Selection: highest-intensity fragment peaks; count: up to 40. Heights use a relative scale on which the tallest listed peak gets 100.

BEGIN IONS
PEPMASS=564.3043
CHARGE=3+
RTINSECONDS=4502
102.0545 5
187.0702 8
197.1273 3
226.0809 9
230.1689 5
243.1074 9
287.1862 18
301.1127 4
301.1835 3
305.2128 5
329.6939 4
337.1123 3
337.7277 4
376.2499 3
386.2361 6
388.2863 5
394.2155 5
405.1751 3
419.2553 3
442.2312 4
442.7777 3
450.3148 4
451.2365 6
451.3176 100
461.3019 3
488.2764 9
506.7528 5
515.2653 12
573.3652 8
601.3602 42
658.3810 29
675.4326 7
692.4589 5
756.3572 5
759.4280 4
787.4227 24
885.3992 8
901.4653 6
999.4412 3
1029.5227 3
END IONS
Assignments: y1 +K(+304.21) 451.32, y3 +QI 692.46, b2 +(+304.21)-GG 419.26, b5 +S(+79.97)LG 756.36, b6 +E 885.40, b7 +N 999.44, y3-NH3 675.43, b3-H3PO4 488.28, b4-H3PO4 601.36, b5-H3PO4 658.38, b6-H3PO4 787.42, b7-H3PO4 901.47, b8-H3PO4 1029.52, internal GE 187.07, internal NQ 243.11, internal GEN 301.11, Imm-E 102.05, intact tag 305.21
First choice: (+304.21)-GGS(+79.97)LGENQIK(+304.21), probability 0.99
PTMs: a TMTpro tag on the N-terminus, phosphorylation on S3 and a TMTpro tag on K10 | Theoretical neutral mass: 1689.8948 Da | Error: -2.2 ppm | Cleavages seen: 5 of 9

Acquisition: Experimental condition: fraction: 5. Proteins were subjected to digestion with trypsin. How were the ions fragmented? By HCD.